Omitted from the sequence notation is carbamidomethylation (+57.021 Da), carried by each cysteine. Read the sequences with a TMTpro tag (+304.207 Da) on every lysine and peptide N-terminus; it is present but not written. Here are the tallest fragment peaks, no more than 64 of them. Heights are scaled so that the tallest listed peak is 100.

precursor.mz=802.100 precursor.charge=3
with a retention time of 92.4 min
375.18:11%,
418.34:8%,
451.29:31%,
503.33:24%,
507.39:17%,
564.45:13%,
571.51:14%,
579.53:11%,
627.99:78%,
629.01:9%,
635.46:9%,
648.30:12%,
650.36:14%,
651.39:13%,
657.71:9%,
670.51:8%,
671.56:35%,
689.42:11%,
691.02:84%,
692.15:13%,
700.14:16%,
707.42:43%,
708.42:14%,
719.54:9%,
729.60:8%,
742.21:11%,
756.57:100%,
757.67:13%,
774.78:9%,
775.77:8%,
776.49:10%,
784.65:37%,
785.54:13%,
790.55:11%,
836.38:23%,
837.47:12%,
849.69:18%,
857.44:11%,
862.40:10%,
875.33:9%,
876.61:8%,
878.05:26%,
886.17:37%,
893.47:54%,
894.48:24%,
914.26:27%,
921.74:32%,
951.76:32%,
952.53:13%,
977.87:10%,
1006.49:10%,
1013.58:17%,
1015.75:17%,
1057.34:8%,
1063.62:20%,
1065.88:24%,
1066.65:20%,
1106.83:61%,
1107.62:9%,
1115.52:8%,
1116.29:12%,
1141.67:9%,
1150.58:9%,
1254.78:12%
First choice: IYFGEVQLSGLGEGFQTVR
Estimated probability: 99%
Modified residues: only the fixed ones; Molecular formula: C104[13C]7H171N25[15N]2O32; Share of listed intensity explained: 60%; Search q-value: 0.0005; Species: Homo sapiens
Fragment annotation: b_11 2+ = 756.57, b_10-H2O 2+ = 691.02, b_8 2+ = 627.99, b_18-H2O 2+ = 1106.83, y_8 = 893.47, y_6 = 707.42, b_9 2+ = 671.56, b_15 2+ = 951.76, b_14 2+ = 878.05, y_8 isotope = 894.48, y_4 = 503.33, y_7 = 836.38, y_10 = 1063.62, b_13 2+ = 849.69, b_16 2+ = 1015.75, b_6 = 1013.58, b_10 2+ = 700.14, y_6 isotope = 708.42, y_5 = 650.36, y_7 isotope = 837.47, b_8 = 1254.78, y_3 = 375.18, y_6-H2O = 689.42, y_9 = 1006.49, b_7 = 1141.67, y_11 = 1150.58, b_1 = 418.34, b_18 2+ = 1115.52

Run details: Source species: Homo sapiens. Sample details: material: retina (macular punch inferior to fovea); mixed in multiplex: post-mortem interval 12 h and 18 h, 7 donors; fraction: high pH fraction 30% acetonitrile. Enzyme: trypsin. Fragmentation by CID; spectra measured on Orbitrap Eclipse. Fragment m/z values are accurate only to about 0.5.